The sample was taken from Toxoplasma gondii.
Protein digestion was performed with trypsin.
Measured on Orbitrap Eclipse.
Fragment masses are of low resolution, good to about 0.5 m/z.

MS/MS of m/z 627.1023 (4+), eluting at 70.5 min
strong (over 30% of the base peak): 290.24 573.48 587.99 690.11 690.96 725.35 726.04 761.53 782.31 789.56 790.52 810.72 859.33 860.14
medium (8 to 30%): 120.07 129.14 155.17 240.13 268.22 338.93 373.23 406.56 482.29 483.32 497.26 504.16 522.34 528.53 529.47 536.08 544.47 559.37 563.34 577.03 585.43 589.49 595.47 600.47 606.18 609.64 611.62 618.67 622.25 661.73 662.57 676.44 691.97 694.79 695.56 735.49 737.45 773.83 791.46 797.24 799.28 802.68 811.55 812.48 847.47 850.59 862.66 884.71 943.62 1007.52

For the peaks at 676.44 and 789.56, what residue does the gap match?
The observed gap, 113.12, agrees with the residue mass of leucine or isoleucine (L/I), 113.08.

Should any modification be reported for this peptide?
No, none.

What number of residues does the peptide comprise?
Residues: 24.

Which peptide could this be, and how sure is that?
1. DRPLPPLPGLAGFSPPRPHVGTAR	confident, 99%

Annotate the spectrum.
  690.11 y13 2+
  859.33 y17 2+
  573.48 y17 3+
  789.56 b7
  725.35 y14 2+
  290.24 b5 2+
  810.72 y16 2+
  587.99 y11 2+
  782.31 y15 2+
  482.29 b4
  661.73 y12 2+
  338.93 b6 2+
  544.47 y10 2+
  943.62 b9
  120.07 immonium F
  483.32 b4 isotope
  737.45 y7
  676.44 b6

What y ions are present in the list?
y7, y10, y11, y12, y13, y14, y15, y16 and y17.